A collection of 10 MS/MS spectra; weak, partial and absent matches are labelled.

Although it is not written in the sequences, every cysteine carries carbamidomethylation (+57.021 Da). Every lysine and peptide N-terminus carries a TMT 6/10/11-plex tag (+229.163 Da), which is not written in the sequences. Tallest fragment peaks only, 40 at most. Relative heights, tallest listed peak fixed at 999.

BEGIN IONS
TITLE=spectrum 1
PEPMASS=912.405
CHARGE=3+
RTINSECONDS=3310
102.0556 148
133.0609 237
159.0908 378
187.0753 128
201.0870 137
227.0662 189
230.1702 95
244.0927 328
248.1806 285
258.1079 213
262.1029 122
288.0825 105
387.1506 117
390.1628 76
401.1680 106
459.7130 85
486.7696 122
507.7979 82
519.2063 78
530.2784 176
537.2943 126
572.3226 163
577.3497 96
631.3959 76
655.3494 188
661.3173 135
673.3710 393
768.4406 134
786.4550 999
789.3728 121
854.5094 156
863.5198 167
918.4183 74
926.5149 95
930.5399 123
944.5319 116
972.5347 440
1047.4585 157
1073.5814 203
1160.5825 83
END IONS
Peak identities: [(102.0556, "E immonium"), (159.0908, "W immonium"), (230.1702, "cleaved tag"), (387.1506, "internal-EEQ"), (572.3226, "b3"), (673.3710, "b4"), (768.4406, "b5-H2O"), (786.4550, "b5"), (972.5347, "b6"), (1073.5814, "b7")]
Interpretation: DNLTLWTS[Phospho]DM[Oxidation]QGDGEEQNK
Assignment confidence: 90%
Other candidates: none

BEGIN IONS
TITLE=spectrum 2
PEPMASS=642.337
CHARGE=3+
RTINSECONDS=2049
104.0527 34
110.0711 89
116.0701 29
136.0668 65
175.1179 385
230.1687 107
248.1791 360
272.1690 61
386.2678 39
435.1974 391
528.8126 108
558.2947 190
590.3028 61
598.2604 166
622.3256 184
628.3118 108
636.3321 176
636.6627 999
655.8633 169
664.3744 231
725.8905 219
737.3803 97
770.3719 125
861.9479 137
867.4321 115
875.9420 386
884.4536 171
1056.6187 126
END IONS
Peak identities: [(104.0527, "M immonium"), (175.1179, "y1"), (230.1687, "cleaved tag"), (386.2678, "b1"), (435.1974, "y3"), (528.8126, "b7++"), (598.2604, "y4"), (636.3321, "parent-H2O+++"), (636.6627, "parent-NH3+++"), (655.8633, "b9-NH3++"), (664.3744, "b9++"), (770.3719, "y12++"), (867.4321, "b12-NH3++"), (875.9420, "b12++"), (1056.6187, "b7")]
Interpretation: RIESLIDRDYMER
Assignment confidence: 90%
Other candidates: none

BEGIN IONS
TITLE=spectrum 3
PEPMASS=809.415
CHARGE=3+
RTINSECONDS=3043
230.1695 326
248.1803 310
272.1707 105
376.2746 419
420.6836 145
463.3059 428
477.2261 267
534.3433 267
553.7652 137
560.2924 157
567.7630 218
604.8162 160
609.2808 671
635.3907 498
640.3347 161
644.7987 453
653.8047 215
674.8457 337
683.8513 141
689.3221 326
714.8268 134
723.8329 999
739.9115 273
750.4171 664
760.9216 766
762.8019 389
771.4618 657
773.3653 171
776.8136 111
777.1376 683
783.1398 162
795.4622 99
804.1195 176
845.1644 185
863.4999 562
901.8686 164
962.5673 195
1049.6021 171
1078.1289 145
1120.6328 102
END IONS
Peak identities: [(230.1695, "cleaved tag"), (376.2746, "y1"), (420.6836, "b5-H2O++"), (463.3059, "y2"), (477.2261, "b6-H2O++"), (534.3433, "y3"), (567.7630, "b7++"), (604.8162, "b9-H3PO4++"), (609.2808, "b8-H2O++"), (635.3907, "y4"), (640.3347, "b10-H3PO4++"), (644.7987, "b9-H2O++"), (653.8047, "b9++"), (683.8513, "b11-H3PO4++"), (689.3221, "b10++"), (723.8329, "b11-H2O++"), (750.4171, "y5"), (773.3653, "b12-H2O++"), (863.4999, "y6"), (962.5673, "y7"), (1049.6021, "y8"), (1120.6328, "y9")]
Interpretation: RSSMS[Phospho]LYTAASVIDTASK
Assignment confidence: 55%
Other candidates: RS[Phospho]SMSLYTAASVIDTASK [20%]; RSS[Phospho]MSLYTAASVIDTASK [15%]; RSSMSLYT[Phospho]AASVIDTASK [5%]

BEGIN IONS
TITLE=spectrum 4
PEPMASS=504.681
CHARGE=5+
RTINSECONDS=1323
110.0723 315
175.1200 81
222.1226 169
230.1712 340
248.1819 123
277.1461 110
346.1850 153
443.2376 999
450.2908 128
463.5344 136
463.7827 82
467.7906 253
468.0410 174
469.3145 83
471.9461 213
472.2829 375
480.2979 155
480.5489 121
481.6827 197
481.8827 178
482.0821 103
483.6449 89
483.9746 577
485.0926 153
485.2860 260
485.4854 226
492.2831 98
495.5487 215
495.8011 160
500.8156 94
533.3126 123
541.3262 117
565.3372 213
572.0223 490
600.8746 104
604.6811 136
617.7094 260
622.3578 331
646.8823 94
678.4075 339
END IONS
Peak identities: [(110.0723, "H immonium"), (175.1200, "y1"), (222.1226, "y5++"), (230.1712, "cleaved tag"), (346.1850, "y4"), (443.2376, "y5"), (450.2908, "b5-H3PO4++"), (500.8156, "b6-H3PO4++"), (533.3126, "y8++"), (565.3372, "b7-H3PO4++"), (604.6811, "b10+++"), (622.3578, "b8-H3PO4++"), (646.8823, "y10++")]
Interpretation: SKVGS[Phospho]TENIKHQPGGGR
Assignment confidence: 50%
Other candidates: S[Phospho]KVGSTENIKHQPGGGR [40%]; SKVGST[Phospho]ENIKHQPGGGR [5%]

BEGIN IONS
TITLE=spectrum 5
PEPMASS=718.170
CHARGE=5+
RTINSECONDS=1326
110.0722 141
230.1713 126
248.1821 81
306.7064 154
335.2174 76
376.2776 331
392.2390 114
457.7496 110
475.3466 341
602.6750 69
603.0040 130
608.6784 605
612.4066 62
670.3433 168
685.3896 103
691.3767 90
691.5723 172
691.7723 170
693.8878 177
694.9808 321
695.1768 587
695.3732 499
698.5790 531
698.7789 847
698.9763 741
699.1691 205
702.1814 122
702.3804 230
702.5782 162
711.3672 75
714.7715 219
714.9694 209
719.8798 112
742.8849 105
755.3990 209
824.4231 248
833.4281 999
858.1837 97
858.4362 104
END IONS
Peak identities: [(110.0722, "H immonium"), (230.1713, "cleaved tag"), (306.7064, "y3++"), (335.2174, "y4++"), (376.2776, "y1"), (392.2390, "y5++"), (457.7496, "b7++"), (475.3466, "y2"), (608.6784, "y13+++"), (612.4066, "y3"), (670.3433, "b12++"), (698.5790, "parent-H3PO4^5"), (698.7789, "parent-H3PO4^5 isotope"), (698.9763, "parent-H3PO4^5 2nd isotope"), (711.3672, "b13-NH3++"), (714.7715, "parent-NH3^5"), (714.9694, "parent-NH3^5 isotope"), (719.8798, "b13++"), (755.3990, "b14++"), (833.4281, "b16-H3PO4++")]
Interpretation: GEAAAERPGEAAVASS[Phospho]PSKANGQENGHVK
Assignment confidence: 80%
Other candidates: GEAAAERPGEAAVAS[Phospho]SPSKANGQENGHVK [5%]; something unlisted [15%]

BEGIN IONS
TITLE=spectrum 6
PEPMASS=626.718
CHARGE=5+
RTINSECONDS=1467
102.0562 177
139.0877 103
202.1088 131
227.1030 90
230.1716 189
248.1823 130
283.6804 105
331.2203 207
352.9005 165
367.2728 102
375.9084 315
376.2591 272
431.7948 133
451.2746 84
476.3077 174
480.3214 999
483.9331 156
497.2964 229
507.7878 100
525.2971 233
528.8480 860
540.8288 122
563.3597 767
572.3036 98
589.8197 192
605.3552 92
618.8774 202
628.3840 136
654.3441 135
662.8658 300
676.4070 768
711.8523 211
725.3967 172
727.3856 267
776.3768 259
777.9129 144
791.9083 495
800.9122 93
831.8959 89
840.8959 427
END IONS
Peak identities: [(102.0562, "E immonium"), (227.1030, "internal-EP"), (230.1716, "cleaved tag"), (331.2203, "b1"), (352.9005, "y5+++"), (367.2728, "y2++"), (431.7948, "y3++"), (476.3077, "b5-H3PO4++"), (480.3214, "y4++"), (483.9331, "y8+++"), (497.2964, "b3-H3PO4"), (525.2971, "b5++"), (528.8480, "y5++"), (540.8288, "b6-H3PO4++"), (563.3597, "y6-H3PO4++"), (589.8197, "b6++"), (605.3552, "b7-H3PO4++"), (654.3441, "b7++"), (662.8658, "b8-H3PO4++"), (676.4070, "y8-H3PO4++"), (711.8523, "b8++"), (725.3967, "y8++"), (727.3856, "b9-H3PO4++"), (776.3768, "b9++"), (791.9083, "b10-H3PO4++"), (831.8959, "b10-H2O++"), (840.8959, "b10++")]
Interpretation: TPS[Phospho]PKEEDEEPES[Phospho]PPEKK
Assignment confidence: 95%
Other candidates: none

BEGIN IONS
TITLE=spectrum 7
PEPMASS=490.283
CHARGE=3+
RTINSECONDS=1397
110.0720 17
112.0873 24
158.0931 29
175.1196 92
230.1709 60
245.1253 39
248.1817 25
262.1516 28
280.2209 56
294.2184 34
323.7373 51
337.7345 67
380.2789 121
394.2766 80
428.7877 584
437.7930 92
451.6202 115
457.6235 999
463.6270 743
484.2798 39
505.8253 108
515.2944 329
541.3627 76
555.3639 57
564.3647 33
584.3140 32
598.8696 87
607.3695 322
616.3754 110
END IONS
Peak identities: [(112.0873, "R-NH3 immonium"), (158.0931, "y1-NH3"), (175.1196, "y1"), (230.1709, "cleaved tag"), (245.1253, "y2-NH3"), (262.1516, "y2"), (294.2184, "b1++"), (337.7345, "b2++"), (394.2766, "b3++"), (428.7877, "b4-H3PO4++"), (457.6235, "parent-H3PO4+++"), (484.2798, "parent-H2O+++"), (505.8253, "b6-H3PO4++"), (515.2944, "y5"), (555.3639, "b7-H3PO4++"), (584.3140, "y6-H3PO4"), (598.8696, "b8-H3PO4++")]
Interpretation: KSLS[Phospho]PGVSR
Assignment confidence: 99%
Other candidates: none

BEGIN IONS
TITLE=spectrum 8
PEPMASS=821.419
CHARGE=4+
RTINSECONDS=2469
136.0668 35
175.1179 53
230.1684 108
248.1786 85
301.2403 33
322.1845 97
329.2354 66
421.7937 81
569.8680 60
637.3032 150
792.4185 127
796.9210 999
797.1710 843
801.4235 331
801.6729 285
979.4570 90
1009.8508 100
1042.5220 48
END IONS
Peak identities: [(175.1179, "y1"), (230.1684, "cleaved tag"), (301.2403, "a1"), (322.1845, "y2"), (329.2354, "b1"), (421.7937, "b4++"), (569.8680, "b7++"), (637.3032, "y4"), (796.9210, "parent-H3PO4++++"), (797.1710, "parent-H3PO4++++ isotope"), (979.4570, "y7")]
Interpretation: VVGKPAQLGTQRS[Phospho]QEADVQDWEFR
Assignment confidence: 60%
Other candidates: VVGKPAQLGT[Phospho]QRSQEADVQDWEFR [30%]

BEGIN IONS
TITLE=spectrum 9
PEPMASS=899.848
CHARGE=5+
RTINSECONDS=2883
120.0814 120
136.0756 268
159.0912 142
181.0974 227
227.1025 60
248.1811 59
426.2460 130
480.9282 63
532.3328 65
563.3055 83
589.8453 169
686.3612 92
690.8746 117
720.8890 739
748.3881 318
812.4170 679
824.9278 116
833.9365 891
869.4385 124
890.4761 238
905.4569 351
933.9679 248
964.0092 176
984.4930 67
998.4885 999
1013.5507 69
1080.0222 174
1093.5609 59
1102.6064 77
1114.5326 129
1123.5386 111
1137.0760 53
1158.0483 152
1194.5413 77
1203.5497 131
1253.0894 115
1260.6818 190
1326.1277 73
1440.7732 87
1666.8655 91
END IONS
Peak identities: [(120.0814, "F immonium"), (136.0756, "Y immonium"), (159.0912, "W immonium"), (227.1025, "internal-PE"), (426.2460, "y4"), (532.3328, "b5++"), (563.3055, "y5"), (589.8453, "b6++"), (690.8746, "b8++"), (748.3881, "b9++"), (812.4170, "b10++"), (905.4569, "b11++"), (933.9679, "b12++"), (998.4885, "b13++"), (1080.0222, "b14++"), (1102.6064, "y10"), (1114.5326, "b15-H2O++"), (1123.5386, "b15++"), (1194.5413, "b16-H2O++"), (1203.5497, "b16++"), (1253.0894, "b17++"), (1260.6818, "y12"), (1440.7732, "y14-CH4SO"), (1666.8655, "y16-CH4SO")]
Interpretation: TEFKVDSDDQWGEYSCVFLPEPM[Oxidation]GTANIQLHGPPR
Assignment confidence: 90%
Other candidates: none

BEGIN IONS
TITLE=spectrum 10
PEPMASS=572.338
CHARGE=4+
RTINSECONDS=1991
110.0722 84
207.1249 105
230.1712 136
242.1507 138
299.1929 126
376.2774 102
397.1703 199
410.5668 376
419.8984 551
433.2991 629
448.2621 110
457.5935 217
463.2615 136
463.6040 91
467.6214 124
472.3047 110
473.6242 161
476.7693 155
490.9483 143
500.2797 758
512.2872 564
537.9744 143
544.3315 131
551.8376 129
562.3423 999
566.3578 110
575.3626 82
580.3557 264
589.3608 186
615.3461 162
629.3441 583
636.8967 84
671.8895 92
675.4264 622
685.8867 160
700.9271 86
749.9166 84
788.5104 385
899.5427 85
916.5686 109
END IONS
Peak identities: [(110.0722, "H immonium"), (230.1712, "cleaved tag"), (242.1507, "internal-LQ"), (376.2774, "y1"), (397.1703, "b1"), (419.8984, "b7+++"), (433.2991, "y2"), (457.5935, "b8+++"), (476.7693, "b4++"), (500.2797, "b9+++"), (512.2872, "b5++"), (537.9744, "b10+++"), (544.3315, "y3-H2O"), (562.3423, "y3"), (580.3557, "b7-H3PO4++"), (629.3441, "b7++"), (636.8967, "b8-H3PO4++"), (675.4264, "y4"), (685.8867, "b8++"), (700.9271, "b9-H3PO4++"), (749.9166, "b9++"), (788.5104, "y5"), (899.5427, "y6-NH3"), (916.5686, "y6")]
Interpretation: S[Phospho]PTKAPHLQLIEGK
Assignment confidence: 99%
Other candidates: none

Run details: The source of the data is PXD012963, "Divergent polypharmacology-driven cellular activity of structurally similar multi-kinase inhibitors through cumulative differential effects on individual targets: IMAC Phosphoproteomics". Source species: Homo sapiens. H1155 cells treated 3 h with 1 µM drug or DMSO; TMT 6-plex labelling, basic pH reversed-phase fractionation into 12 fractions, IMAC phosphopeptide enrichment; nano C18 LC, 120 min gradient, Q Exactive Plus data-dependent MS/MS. The proteins underwent trypsin digestion.